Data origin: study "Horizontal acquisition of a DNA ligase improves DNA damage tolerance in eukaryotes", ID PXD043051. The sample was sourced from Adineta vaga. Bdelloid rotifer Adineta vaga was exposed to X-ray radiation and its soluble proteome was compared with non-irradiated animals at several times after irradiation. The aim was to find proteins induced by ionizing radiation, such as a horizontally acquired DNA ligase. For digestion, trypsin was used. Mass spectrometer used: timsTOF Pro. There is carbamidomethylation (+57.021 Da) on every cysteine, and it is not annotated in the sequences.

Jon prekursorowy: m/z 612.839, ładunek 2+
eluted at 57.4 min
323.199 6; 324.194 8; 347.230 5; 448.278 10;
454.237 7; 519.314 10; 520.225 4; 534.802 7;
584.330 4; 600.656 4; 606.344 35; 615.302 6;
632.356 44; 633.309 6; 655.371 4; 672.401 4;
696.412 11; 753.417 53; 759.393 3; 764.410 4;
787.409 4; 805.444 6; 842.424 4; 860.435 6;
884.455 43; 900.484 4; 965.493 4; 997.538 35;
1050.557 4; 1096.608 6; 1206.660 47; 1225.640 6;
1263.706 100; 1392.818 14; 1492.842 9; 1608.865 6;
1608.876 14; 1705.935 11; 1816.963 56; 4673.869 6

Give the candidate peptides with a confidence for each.
QVLMFSATLSK
Probability: 99%
Alternative assignments: -

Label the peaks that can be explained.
{"y(3)": 347.230, "y(4)": 448.278, "y(5)": 519.314, "y(6)": 606.344, "y(7)": 753.417, "y(8)": 884.455, "y(9)": 997.538, "y(10)": 1096.608, "b(3)-17": 324.194, "b(7)-18": 759.393, "b(8)-18": 860.435}

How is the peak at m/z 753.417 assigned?
The annotation at m/z 753.417 is y(7), which stands for the last 7 residues (FSATLSK), charge 1+.

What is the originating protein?
RNA helicase (EDS130_LOCUS24000, A0A814ULV8, Adineta ricciae), residues 236 to 246; it is shared, with other genes numbering 9.

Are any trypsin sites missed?
Zero missed sites.